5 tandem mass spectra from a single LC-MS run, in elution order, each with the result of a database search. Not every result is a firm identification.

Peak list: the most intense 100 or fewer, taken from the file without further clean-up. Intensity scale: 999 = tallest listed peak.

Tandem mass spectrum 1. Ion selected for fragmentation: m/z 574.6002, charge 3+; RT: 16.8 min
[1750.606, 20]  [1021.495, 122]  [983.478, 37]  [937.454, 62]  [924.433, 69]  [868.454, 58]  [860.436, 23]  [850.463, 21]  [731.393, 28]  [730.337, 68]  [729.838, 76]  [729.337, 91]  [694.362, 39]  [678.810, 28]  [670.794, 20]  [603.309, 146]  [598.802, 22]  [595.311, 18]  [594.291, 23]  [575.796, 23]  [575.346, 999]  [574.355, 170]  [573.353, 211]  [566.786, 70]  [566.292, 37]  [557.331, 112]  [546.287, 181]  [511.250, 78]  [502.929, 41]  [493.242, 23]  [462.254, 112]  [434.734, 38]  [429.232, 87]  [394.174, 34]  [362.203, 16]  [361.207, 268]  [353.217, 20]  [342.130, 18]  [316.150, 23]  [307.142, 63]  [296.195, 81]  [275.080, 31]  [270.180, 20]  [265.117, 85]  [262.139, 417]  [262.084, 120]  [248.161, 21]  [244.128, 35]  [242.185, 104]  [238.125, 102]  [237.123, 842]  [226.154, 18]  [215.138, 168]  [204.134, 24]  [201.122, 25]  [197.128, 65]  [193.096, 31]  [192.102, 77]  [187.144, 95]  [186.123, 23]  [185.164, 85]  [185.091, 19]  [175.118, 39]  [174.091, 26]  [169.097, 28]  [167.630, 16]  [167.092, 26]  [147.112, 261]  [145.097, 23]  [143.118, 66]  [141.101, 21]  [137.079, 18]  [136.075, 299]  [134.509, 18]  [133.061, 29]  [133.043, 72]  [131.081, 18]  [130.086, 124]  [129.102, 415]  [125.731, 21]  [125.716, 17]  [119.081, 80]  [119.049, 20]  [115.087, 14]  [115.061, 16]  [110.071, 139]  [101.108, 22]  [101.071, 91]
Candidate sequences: {"TYTC[+57.0215]NVDHK[+57.0215]PSNTK": 0.40, "TYTC[+57.0215]NVDH[+57.0215]KPSNTK": 0.30}
The peaks do not settle the modification site.
What each peak is (first sequence):
mz,ion
101.108,imm. K
110.071,imm. H
129.102,y(1)-H2O
130.086,y(1)-NH3
133.043,imm. C(cam)
136.075,imm. Y
137.079,imm. Y M+1
147.112,y(1)
237.123,a(2)
238.125,a(2) M+1
248.161,y(2)
265.117,b(2)
362.203,y(3)
434.734,y(7)++
546.287,y(5)
598.802,y(10)++
678.810,y(11)++
729.337,y(12)++
729.838,y(12)++ M+1
730.337,y(12)++ M+2
731.393,y(6)
850.463,y(7)-H2O
868.454,y(7)
983.478,y(8)

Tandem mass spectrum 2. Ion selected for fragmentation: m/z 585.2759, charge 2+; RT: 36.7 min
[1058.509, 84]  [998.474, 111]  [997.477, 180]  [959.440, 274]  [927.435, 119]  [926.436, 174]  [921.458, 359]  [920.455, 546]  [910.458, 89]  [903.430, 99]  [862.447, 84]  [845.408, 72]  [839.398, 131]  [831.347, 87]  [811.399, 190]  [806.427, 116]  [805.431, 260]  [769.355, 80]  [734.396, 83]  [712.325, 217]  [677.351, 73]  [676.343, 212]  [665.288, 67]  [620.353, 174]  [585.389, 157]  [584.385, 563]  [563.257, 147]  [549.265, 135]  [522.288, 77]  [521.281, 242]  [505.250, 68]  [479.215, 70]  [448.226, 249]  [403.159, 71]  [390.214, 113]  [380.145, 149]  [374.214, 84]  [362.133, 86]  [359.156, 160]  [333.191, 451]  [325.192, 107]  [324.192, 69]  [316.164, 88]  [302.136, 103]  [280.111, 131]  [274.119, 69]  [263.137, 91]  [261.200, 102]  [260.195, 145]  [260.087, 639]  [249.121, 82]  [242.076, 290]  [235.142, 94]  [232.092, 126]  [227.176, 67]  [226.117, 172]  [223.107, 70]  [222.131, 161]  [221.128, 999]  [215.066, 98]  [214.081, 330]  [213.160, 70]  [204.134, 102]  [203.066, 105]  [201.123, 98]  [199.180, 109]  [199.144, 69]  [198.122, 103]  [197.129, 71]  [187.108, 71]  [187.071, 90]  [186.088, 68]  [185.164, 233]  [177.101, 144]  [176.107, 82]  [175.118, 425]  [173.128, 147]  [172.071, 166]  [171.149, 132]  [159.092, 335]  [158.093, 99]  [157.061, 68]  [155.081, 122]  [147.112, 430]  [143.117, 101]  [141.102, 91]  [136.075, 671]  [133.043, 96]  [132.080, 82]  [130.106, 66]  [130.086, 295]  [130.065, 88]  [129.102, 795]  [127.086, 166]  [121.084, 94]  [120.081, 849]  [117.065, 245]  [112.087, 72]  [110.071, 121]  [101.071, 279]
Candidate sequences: {"[+57.0215]-SDVVYTDWK": 0.85}
Modified residues: carbamidomethylation on the N-terminus | Explained intensity: 32% | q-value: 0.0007 | Protein match: Alpha-1-acid glycoprotein 1 (ORM1, P02763) | Residues whose order the peaks leave open: S1-D2
What each peak is:
mz,ion
117.065,a(1)
129.102,y(1)-H2O
130.086,y(1)-NH3
130.106,y(1)-H2O M+1
136.075,imm. Y
147.112,y(1)
159.092,imm. W
232.092,a(2)
242.076,b(2)-H2O
260.087,b(2)
316.164,y(2)-NH3
333.191,y(2)
359.156,b(3)
362.133,YTD-H2O internal
380.145,YTD internal
403.159,TDW internal
448.226,y(3)
479.215,VYTD internal
549.265,y(4)
712.325,y(5)
811.399,y(6)
910.458,y(7)

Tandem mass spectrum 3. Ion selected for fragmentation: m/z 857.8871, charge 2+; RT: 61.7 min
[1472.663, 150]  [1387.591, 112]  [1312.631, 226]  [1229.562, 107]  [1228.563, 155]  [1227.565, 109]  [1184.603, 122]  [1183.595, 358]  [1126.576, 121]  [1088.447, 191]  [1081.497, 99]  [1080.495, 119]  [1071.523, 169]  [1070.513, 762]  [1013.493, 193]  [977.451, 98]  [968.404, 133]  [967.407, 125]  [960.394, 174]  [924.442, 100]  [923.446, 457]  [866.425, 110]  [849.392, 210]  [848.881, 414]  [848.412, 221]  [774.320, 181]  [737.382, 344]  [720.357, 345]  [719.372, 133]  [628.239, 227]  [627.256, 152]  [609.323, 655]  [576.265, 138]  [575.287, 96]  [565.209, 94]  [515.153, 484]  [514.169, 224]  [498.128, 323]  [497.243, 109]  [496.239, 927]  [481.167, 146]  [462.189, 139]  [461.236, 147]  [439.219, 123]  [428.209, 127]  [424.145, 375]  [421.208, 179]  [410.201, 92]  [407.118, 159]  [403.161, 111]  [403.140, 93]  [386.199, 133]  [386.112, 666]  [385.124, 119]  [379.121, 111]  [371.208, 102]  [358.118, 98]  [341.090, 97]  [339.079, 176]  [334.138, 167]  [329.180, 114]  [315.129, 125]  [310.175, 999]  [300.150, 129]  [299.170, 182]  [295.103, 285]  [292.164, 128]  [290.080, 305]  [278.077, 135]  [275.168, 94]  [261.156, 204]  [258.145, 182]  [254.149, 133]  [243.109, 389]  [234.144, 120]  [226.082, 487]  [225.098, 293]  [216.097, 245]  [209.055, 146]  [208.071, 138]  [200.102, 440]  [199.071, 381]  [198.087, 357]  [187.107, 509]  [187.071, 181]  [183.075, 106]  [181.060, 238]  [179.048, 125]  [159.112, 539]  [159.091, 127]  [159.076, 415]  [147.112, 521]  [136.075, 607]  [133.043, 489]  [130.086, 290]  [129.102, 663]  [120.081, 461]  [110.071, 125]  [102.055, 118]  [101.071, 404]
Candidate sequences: {"QNC[+57.0215]ELFE[+57.0215]QLGEYK": 0.75}
What each peak is:
mz,ion
101.071,a(1)
102.055,imm. E
120.081,imm. F
129.102,y(1)-H2O
130.086,y(1)-NH3
133.043,imm. C(cam)
136.075,imm. Y
147.112,y(1)
159.076,GE-CO internal
187.071,GE internal
225.098,b(2)-H2O
226.082,b(2)-NH3
243.109,b(2)
290.080,C[+57.0215]E internal
292.164,y(2)-H2O
299.170,QLG internal
310.175,y(2)
315.129,E[+57.0215]Q internal
334.138,FE[+57.0215] internal
385.124,b(3)-H2O
386.112,b(3)-NH3
403.140,b(3)
403.161,C[+57.0215]EL internal
421.208,y(3)-H2O
439.219,y(3)
496.239,y(4)
497.243,y(4) M+1
514.169,b(4)-H2O
515.153,b(4)-NH3
576.265,ELFE[+57.0215] internal
609.323,y(5)
627.256,b(5)-H2O
628.239,b(5)-NH3
719.372,y(6)-H2O
720.357,y(6)-NH3
737.382,y(6)
774.320,b(6)-H2O
848.881,parent-H2O++
923.446,y(7)
924.442,y(7) M+1
960.394,b(7)-H2O
1070.513,y(8)
1071.523,y(8) M+1
1088.447,b(8)-H2O
1183.595,y(9)
1184.603,y(9) M+1
1312.631,y(10)
1387.591,b(11)-H2O
1472.663,y(11)

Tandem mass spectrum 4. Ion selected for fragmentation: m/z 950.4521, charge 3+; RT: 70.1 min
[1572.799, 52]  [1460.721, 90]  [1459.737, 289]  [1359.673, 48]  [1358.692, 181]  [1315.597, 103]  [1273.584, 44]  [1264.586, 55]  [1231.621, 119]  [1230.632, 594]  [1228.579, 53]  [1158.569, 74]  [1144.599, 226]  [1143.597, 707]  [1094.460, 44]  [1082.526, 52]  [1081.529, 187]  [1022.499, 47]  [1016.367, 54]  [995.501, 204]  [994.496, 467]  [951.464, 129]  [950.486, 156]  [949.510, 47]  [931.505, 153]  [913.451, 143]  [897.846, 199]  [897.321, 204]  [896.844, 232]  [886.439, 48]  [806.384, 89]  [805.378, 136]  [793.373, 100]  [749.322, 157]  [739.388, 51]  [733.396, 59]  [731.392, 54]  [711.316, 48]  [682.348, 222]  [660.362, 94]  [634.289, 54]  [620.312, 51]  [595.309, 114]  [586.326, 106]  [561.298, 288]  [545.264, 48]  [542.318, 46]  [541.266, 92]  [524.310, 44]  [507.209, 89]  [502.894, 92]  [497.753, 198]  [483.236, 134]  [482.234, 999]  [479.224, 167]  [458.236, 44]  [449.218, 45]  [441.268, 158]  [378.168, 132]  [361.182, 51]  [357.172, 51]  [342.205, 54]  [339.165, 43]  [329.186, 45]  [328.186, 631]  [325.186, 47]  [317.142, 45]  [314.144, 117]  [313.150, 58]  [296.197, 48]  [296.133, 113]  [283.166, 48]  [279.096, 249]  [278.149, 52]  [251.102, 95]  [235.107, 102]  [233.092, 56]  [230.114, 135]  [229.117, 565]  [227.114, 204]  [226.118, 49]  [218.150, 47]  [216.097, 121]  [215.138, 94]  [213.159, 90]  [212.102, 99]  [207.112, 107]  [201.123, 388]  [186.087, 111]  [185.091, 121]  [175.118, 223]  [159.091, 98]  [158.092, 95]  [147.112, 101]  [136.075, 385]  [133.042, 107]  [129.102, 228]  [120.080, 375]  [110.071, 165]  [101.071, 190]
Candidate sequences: {"YDVENC[+57.0215]LANKVDLSFSPSQSLPASHA": 0.99}
Modified residues: carbamidomethylation on C6 | Explained intensity: 40% | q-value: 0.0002 | Protein match: Alpha-2-macroglobulin (A2M, P01023) | Specificity: one end was not made by the enzyme | Residues whose order the peaks leave open: Y1-D2, N5-D12, S18-Q19, P22-A23, H25-A26
What each peak is:
mz,ion
101.071,imm. Q
110.071,imm. H
120.080,imm. F
133.042,imm. C(cam)
136.075,imm. Y
227.114,y(2)
251.102,a(2)
279.096,b(2)
296.133,y(3)-H2O
313.150,PSQ internal
314.144,y(3)
328.186,VDL internal
329.186,VDL internal M+1
378.168,b(3)
449.218,y(9)++
482.234,y(5)
483.236,y(5) M+1
497.753,y(10)++
507.209,b(4)
541.266,y(11)++
595.309,y(6)
682.348,y(7)
711.316,b(12)++
793.373,y(8)-NH3
994.496,y(10)
995.501,y(10) M+1
1081.529,y(11)
1082.526,y(11) M+1
1228.579,y(12)
1315.597,y(13)

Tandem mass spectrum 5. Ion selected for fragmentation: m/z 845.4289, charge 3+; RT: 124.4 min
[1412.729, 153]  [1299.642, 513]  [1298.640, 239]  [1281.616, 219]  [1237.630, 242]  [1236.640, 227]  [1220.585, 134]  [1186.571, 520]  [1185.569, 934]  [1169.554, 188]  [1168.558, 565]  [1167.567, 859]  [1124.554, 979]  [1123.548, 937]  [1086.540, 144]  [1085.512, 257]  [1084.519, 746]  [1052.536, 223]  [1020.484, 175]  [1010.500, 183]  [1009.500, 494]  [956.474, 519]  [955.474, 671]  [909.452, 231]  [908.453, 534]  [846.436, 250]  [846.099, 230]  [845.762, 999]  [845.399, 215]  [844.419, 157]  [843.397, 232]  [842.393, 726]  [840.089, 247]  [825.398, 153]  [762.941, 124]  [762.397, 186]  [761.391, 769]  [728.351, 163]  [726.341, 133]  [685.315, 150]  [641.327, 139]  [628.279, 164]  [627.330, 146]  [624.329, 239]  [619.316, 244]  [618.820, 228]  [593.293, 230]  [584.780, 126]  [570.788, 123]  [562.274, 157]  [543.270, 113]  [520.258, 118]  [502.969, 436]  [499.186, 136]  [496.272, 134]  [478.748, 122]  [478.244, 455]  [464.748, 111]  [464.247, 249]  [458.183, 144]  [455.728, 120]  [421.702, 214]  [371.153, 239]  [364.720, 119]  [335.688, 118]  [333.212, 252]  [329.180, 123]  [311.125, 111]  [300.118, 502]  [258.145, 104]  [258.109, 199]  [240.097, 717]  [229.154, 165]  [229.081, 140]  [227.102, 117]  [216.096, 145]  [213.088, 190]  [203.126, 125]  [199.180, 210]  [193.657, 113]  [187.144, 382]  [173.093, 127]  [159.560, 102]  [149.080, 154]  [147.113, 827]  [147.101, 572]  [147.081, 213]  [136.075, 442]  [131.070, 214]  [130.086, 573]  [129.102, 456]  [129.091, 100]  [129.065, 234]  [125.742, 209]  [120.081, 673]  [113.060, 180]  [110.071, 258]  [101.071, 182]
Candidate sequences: {"MSQ[-17.0265]LERNIETIINTFHQYSVK": 0.35, "MSQLERN[-17.0265]IETIINTFHQYSVK": 0.35}
The peaks do not settle the modification site.
What each peak is (first sequence):
mz,ion
101.071,imm. Q
110.071,imm. H
120.081,imm. F
129.102,y(1)-H2O
130.086,y(1)-NH3
136.075,imm. Y
147.113,y(1)
216.096,NT internal
229.154,y(2)-NH3
329.180,INT internal
333.212,y(3)
421.702,b(7)++
478.244,b(8)++
478.748,b(8)++ M+1
496.272,y(4)
562.274,y(9)++
584.780,b(10)-NH3++
593.293,b(10)++
618.820,y(10)++
619.316,y(10)++ M+1
624.329,y(5)
728.351,b(6)
761.391,y(6)
762.397,y(6) M+1
842.393,b(7)
843.397,b(7) M+1
908.453,y(7)
909.452,y(7) M+1
955.474,b(8)
956.474,b(8) M+1
1009.500,y(8)
1010.500,y(8) M+1
1084.519,b(9)
1123.548,y(9)
1124.554,y(9) M+1
1167.567,b(10)-H2O
1185.569,b(10)
1186.571,b(10) M+1
1236.640,y(10)
1281.616,b(11)-NH3
1298.640,b(11)

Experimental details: Organisms in this study: Mycobacterium tuberculosis and Homo sapiens. Sample conditions: extract: FASP tryptic digest. The proteins were cleaved with trypsin. The measurements used Q Exactive as the mass spectrometer and HCD for fragmentation.